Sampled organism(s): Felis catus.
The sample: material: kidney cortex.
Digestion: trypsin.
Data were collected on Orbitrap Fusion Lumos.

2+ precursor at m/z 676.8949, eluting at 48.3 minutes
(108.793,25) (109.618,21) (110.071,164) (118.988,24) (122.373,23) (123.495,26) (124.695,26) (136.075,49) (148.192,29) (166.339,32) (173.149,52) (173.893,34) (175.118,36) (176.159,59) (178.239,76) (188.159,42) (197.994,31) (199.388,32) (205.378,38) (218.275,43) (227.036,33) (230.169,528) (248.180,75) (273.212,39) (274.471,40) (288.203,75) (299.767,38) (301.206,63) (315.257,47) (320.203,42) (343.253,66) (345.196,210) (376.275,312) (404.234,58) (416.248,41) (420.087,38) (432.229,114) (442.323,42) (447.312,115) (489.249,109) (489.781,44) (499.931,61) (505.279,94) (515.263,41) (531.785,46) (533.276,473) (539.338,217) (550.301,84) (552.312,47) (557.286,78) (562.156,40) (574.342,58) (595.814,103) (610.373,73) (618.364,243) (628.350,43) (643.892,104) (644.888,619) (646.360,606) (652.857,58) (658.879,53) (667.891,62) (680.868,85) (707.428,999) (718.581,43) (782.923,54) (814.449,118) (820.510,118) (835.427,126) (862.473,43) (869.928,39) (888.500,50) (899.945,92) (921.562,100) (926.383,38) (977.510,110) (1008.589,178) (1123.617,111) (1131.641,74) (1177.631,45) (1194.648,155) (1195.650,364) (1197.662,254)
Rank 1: [+229.1629]-DSTLPAYK[+229.1629] (high, 99%)
Modified residues: a TMT 6/10/11-plex tag on the N-terminus and a TMT 6/10/11-plex tag on K8; Molecular formula: C56[13C]8H103N11[15N]2O18; Precursor error: -0.0 ppm; Backbone bonds with an ion: 7 of 7; Source protein: Large ribosomal subunit protein uL3m (MRPL3, A0ABI7ZCW4); Species: Felis catus; Order not shown by the fragments: none
What each peak is:
- y1, 376.28
- y2, 539.34
- y3, 610.37
- y4, 707.43
- y5, 820.51
- y6, 921.56
- y7, 1008.59
- b1, 345.20
- b2, 432.23
- b3, 533.28
- b4, 646.36
- b6, 814.45
- b7, 977.51
- b3-H2O, 515.26
- b4-H2O, 628.35
- a2, 404.23
- a3, 505.28
- a4, 618.36
- parent-H2O^2+, 667.89
- imm Y, 136.08
- cleaved tag, 230.17